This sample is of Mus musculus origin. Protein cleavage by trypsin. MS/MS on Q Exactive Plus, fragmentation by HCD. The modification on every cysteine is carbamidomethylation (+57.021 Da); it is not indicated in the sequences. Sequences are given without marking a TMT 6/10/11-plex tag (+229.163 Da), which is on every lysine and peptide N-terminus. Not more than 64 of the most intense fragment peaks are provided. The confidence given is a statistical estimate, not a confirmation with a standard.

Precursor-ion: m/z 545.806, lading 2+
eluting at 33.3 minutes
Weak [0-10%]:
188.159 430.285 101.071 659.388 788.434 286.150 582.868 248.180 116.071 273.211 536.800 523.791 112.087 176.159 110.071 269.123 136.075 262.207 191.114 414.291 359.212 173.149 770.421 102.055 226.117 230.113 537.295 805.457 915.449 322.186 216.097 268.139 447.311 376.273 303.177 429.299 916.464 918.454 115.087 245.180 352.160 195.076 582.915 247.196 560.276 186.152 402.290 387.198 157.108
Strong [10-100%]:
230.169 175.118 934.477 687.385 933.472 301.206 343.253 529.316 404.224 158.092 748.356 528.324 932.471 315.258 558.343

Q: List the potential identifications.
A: LSQETQR (secure)

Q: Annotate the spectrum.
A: 230.17 tag ion; 175.12 y1; 687.39 b4; 343.25 b1; 404.22 y3; 158.09 y1-NH3; 748.36 y6; 315.26 a1; 558.34 b3; 430.29 b2; 101.07 immonium Q; 659.39 a4; 788.43 b5; 286.15 y2-NH3; 536.80 parent-H2O++; 112.09 immonium R-NH3; 770.42 b5-H2O; 102.06 immonium E; 537.30 parent-NH3++; 303.18 y2; 402.29 a2; 387.20 y3-NH3; 157.11 y1-H2O

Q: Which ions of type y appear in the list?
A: y1, y2, y3 and y6.

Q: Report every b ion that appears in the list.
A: b1, b2, b3, b4 and b5.

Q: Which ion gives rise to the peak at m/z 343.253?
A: m/z 343.253 = b1; the first residue (L), charge 1+.